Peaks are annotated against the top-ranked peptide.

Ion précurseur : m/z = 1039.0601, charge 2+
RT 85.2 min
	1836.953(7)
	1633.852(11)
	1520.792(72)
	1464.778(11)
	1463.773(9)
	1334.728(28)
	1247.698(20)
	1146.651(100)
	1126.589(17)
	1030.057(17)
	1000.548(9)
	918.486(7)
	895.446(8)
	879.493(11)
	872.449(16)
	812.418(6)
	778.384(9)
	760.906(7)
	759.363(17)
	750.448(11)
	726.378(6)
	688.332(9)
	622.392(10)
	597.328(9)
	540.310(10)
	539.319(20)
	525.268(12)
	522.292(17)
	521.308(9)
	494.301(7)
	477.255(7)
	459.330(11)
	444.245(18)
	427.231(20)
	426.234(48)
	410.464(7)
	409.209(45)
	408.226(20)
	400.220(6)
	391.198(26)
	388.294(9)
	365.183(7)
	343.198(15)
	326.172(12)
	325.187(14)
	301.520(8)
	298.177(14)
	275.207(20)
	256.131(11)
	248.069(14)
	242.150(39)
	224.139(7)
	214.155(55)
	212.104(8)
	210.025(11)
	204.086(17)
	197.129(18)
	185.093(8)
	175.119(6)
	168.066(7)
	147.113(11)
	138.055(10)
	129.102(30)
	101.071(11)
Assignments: y1 (147.113); y2 (275.207); y3 (388.294); y4 (459.330); y5 (622.392); y6 (750.448); y7 (879.493); y10 (1146.651); y11 (1247.698); y12 (1334.728); y13 (1463.773); y14 (1520.792); y14++ (760.906); y17++ (918.486); b2 (242.150); b3 (343.198); b4 (444.245); y1-H2O (129.102); b2-H2O (224.139); b3-H2O (325.187); b3-NH3 (326.172); b4-H2O (426.234); b5-H2O (539.319); b6-NH3 (597.328); b8-H2O (812.418); a1 (101.071); a2 (214.155); prec-H2O++ (1030.057); int(TPG) (256.131); int(PGLEQ) (525.268); int(PGLEQY) (688.332); y13 iso1 (1464.778)
Matches:
#1 QITTIGESTPGLEQYAIKK (99%)
Modifications: none
Calculated mass: 2076.1103 Da
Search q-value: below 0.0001
Precursor neutral mass: 2076.106 Da

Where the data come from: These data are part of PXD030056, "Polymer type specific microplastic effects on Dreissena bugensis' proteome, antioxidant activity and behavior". Taxonomy: Dreissena rostriformis bugensis. The sample: material: digestive gland. The protease used was trypsin. Measured on Q Exactive HF-X.